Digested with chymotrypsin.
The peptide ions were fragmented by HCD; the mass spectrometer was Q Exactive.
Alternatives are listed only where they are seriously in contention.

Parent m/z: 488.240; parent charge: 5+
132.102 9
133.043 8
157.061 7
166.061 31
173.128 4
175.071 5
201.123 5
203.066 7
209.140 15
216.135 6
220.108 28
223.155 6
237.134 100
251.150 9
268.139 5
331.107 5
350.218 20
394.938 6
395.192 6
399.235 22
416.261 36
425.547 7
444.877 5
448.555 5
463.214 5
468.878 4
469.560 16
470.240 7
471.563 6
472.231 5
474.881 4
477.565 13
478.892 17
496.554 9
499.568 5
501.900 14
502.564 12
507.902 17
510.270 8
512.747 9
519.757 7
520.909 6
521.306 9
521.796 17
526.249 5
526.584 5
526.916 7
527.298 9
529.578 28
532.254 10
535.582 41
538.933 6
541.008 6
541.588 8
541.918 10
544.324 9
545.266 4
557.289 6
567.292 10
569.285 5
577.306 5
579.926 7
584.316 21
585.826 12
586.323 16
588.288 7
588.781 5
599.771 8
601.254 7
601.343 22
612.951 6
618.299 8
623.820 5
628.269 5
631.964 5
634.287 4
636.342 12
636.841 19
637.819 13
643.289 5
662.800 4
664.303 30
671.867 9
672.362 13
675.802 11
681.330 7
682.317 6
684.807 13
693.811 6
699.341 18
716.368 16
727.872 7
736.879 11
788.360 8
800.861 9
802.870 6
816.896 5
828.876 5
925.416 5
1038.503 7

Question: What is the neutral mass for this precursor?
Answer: Mass (neutral) 2436.164 Da, computed as (m/z − 1.00728) × 5.

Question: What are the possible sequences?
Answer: VHISSKPC(cam)DLHC(cam)STVDGQRQL, probability 99%

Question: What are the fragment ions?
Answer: y1 +L = 132.102, y3 +RQ = 416.261, y4 +Q = 544.324, y5 +G = 601.343, y6 +D = 716.368, b2 +VH = 237.134, b3 +I = 350.218, b9²⁺ = 512.747, b10²⁺ +L = 569.285, b11²⁺ +H = 637.819, b11³⁺ = 425.547, b12³⁺ +C(cam) = 478.892, b13³⁺ +S = 507.902, b14³⁺ +T = 541.588, b16³⁺ +VD = 612.951, y3-NH3 = 399.235, y4-NH3 = 527.298, y5-NH3 = 584.316, y6-NH3 = 699.341, b14-H2O²⁺ = 802.870, a2 = 209.140, Imm-C(cam) = 133.043, b14³⁺ M+1 = 541.918